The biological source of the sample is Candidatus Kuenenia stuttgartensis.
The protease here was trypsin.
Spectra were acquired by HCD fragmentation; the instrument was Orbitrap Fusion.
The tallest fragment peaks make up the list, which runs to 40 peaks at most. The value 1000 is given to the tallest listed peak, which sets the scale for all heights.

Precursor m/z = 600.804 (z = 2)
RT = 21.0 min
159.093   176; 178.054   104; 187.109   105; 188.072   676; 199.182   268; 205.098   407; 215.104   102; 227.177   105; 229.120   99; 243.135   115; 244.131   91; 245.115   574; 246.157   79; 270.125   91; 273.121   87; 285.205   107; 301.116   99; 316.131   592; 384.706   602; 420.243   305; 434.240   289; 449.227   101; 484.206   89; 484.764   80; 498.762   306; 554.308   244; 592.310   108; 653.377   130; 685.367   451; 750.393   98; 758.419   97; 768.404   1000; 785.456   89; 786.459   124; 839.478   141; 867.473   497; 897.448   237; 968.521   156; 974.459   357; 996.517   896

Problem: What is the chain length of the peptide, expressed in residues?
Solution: It contains 10 residues.

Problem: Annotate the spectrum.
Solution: b7 = 768.40, b9 = 996.52, b7++ = 384.71, y2-H2O = 316.13, b8 = 867.47, y1 = 205.10, b9++ = 498.76, b8++ = 434.24, b5 = 554.31, W immonium = 159.09, a9 = 968.52, a8 = 839.48, b6 = 653.38, b2 = 285.21, internal DV-CO = 187.11, internal DV = 215.10, internal VE = 229.12, b7-H2O = 750.39, internal PGDVD = 484.21

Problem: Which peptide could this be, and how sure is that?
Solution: RKPGDVDVEW (almost certain)

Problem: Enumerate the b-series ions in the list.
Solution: b2, b5, b6, b7, b8 and b9.

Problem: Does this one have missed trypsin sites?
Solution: Cleavage was missed after R1, for a total of 1.

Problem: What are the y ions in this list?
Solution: y1.

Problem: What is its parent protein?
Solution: Hydroxylamine oxidoreductase (hao, Q1PX48, Kuenenia stuttgartiensis), residues 507 to 516.